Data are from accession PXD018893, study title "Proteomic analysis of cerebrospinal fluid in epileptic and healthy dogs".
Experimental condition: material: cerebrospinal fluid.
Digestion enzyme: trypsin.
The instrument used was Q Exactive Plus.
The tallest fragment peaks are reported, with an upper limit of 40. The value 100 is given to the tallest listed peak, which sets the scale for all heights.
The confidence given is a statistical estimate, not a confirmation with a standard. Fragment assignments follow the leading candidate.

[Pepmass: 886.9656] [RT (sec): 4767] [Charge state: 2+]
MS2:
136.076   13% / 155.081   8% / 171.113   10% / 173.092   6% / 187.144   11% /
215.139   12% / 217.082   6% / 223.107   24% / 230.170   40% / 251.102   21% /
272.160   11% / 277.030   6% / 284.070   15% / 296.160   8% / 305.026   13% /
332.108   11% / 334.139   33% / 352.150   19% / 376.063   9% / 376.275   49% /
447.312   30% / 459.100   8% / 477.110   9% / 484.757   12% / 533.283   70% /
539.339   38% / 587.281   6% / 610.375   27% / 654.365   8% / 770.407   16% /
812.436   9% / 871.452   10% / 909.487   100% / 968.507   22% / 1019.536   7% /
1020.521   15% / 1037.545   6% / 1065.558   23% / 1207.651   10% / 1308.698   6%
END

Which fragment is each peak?
mz,ion
909.49,y6
376.28,y1
230.17,whole tag
539.34,y2
334.14,b3-H2O
223.11,a2
251.10,b2
352.15,b3
1020.52,y7-NH3
136.08,imm. Y
215.14,internal-TI
187.14,internal-TI-CO
272.16,internal-ITG
1207.65,y9
171.11,internal-GL
812.44,y5
155.08,internal-PG
654.37,y3
1019.54,y7-H2O
217.08,internal-TD
1037.55,y7
1308.70,y10

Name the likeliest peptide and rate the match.
SYTITGLQPGTDYK[TMT6plex] - 0.99

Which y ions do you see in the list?
y1, y2, y3, y5, y6, y7, y9 and y10.

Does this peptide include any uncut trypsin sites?
None present.

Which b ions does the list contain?
b2 and b3.

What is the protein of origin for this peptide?
Fibronectin (FN1, Q28275), residues 1816 to 1829 (not unique: other genes encoding it, 2).